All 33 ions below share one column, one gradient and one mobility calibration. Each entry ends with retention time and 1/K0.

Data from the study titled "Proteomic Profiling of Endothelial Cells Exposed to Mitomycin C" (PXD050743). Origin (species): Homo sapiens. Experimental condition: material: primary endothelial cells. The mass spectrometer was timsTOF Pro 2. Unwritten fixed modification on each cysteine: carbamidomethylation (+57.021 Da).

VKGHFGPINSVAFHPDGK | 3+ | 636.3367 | 22.3 min | 0.915
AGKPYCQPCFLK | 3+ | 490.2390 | 20.2 min | 0.735
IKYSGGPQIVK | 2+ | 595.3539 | 15.3 min | 0.938
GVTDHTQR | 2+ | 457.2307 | 3.9 min | 0.804
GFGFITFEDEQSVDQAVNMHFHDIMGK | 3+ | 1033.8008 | 58.7 min | 1.125
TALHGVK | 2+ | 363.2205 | 6.5 min | 0.745
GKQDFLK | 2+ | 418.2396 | 9.9 min | 0.773
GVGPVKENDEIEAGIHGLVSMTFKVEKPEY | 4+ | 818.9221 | 55.5 min | 1.072
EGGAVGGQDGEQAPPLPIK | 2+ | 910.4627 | 29.9 min | 1.105
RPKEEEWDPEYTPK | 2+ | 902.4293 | 15.7 min | 1.142
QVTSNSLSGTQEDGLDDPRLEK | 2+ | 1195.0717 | 22.4 min | 1.255
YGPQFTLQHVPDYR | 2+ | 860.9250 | 33.5 min | 1.120
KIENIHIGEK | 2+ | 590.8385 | 11.6 min | 0.936
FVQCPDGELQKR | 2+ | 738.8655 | 13.2 min | 1.017
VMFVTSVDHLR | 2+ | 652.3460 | 32.1 min | 0.974
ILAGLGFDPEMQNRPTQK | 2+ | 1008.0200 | 37.3 min | 1.203
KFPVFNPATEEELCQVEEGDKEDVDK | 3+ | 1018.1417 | 41.2 min | 1.109
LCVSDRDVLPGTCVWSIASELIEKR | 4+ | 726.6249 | 60.6 min | 0.983
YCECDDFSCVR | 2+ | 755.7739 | 17.7 min | 1.001
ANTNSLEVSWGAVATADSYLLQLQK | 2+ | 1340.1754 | 61.4 min | 1.420
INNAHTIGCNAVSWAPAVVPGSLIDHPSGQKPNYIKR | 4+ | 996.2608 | 40.9 min | 1.166
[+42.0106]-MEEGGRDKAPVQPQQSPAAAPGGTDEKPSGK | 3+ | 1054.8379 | 15.0 min | 1.056
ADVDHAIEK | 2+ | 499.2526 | 8.1 min | 0.854
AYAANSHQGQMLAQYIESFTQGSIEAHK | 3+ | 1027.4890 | 54.6 min | 1.245
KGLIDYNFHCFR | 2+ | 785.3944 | 31.5 min | 1.062
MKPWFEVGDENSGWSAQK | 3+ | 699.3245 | 39.9 min | 0.870
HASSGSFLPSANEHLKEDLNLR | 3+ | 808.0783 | 31.7 min | 0.998
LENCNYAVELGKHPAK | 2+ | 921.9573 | 15.7 min | 1.125
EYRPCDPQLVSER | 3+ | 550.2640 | 16.7 min | 0.759
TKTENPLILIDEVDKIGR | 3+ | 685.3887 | 52.2 min | 0.993
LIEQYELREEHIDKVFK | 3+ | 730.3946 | 30.5 min | 0.947
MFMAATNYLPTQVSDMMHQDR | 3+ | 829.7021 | 53.4 min | 1.090
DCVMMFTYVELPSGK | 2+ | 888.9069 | 54.8 min | 1.090